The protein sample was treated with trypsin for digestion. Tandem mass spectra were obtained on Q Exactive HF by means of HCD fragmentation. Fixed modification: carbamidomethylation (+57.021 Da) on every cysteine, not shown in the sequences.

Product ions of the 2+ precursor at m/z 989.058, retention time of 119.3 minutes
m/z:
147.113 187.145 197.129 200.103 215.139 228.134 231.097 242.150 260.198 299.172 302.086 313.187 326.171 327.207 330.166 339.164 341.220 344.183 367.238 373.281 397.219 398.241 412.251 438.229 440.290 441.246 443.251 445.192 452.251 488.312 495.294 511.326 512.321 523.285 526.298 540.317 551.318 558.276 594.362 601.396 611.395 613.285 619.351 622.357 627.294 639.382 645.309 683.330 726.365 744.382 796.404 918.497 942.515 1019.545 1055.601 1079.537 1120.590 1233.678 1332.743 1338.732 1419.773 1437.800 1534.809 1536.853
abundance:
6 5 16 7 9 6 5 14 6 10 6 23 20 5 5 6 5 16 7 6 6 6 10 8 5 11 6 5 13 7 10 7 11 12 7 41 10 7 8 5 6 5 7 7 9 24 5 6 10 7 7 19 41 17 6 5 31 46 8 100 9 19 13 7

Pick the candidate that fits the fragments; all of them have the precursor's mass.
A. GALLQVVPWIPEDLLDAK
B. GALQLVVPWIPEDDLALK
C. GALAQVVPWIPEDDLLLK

Option C.

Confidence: 0.99
Assignments: y11+ at 1338.732, b6+ at 540.317, y8+ at 942.515, b7+ at 639.382, b4+ at 313.187, y12+ at 1437.800, int(VP) at 197.129, b3+ at 242.150, b6-NH3+ at 523.285, b5+ at 441.246, a6+ at 512.321, int(AQV) at 299.172, b7-NH3+ at 622.357, int(AQ) at 200.103, int(QV) at 228.134, int(PEDDLL) at 683.330, y1+ at 147.113, y9+ at 1055.601, y3+ at 373.281, y2+ at 260.198, int(AQVV) at 398.241, y5+ at 601.396